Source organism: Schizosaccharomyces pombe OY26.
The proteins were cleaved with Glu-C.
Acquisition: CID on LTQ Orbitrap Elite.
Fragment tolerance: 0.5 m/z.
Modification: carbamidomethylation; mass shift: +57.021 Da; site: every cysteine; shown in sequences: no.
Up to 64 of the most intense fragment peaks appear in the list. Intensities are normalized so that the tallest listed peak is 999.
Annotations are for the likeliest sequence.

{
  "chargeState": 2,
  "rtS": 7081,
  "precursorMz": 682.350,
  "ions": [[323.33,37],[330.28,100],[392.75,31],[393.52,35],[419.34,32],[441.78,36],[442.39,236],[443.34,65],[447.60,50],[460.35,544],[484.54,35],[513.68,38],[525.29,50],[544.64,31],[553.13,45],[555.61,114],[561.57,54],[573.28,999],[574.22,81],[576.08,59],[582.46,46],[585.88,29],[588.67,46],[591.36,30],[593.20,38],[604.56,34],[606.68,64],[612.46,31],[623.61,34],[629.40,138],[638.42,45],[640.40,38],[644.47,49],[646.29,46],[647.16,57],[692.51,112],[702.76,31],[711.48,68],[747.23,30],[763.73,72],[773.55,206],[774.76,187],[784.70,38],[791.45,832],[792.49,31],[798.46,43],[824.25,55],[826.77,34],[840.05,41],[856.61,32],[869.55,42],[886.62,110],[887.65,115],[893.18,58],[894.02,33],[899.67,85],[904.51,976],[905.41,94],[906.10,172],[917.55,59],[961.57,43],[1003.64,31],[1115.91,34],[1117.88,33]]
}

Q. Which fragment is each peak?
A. y4 460.35; y5 573.28; y8 917.55; b6 692.51; b7 791.45; b8 904.51; y4-H2O 442.39; b3-H2O 330.28; b7-H2O 773.55; b8-H2O 886.62; b8-NH3 887.65; a4 419.34; y5 M+1 574.22; b7 M+1 792.49; b8 M+1 905.41

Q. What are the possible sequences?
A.
- VTFVNMVLPNTE, 99%

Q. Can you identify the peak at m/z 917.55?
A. m/z 917.55 is identified as y8, representing the last 8 residues (NMVLPNTE), charge 1+.

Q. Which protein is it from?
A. Fatty acid synthase subunit beta (fas1, Q9UUG0), residues 1628 to 1639.